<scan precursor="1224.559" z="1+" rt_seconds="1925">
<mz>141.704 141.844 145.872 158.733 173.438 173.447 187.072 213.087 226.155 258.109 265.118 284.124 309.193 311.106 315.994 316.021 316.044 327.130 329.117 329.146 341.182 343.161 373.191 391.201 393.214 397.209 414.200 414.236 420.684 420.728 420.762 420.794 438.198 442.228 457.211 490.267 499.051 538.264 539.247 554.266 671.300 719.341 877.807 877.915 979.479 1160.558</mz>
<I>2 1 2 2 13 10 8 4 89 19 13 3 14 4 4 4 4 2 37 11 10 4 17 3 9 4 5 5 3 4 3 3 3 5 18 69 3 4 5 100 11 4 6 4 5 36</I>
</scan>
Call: GEAALNDPKM(ox)Y [99%]
Modified residues: oxidation on M10
Molecular formula: C52H81N13O19S
Theoretical neutral mass: 1223.5492 Da
Matched intensity: 68%
Observed mass: 1223.552 Da
Ion assignments: 554.266 [y4]; 490.267 [y4-CH4SO]; 329.117 [y2]; 1160.558 [p-CH4SO]; 258.109 [b3]; 457.211 [y3]; 373.191 [PKM(ox) internal]; 265.118 [y2-CH4SO]; 329.146 [b4]; 671.300 [b7]; 341.182 [DPK internal]; 393.214 [y3-CH4SO]; 187.072 [b2]; 442.228 [b5]; 979.479 [b10-CH4SO]; 414.236 [a5]; 414.200 [ALND internal]; 539.247 [b6-NH3]; 311.106 [y2-H2O]; 538.264 [b6-H2O]; 343.161 [LND internal]; 719.341 [y6-CH4SO]; 327.130 [NDP internal]

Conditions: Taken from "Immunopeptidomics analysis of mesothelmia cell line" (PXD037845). Species of origin: Homo sapiens. Peptides analyzed as is, no protease digest. Instrument of acquisition: Orbitrap Fusion.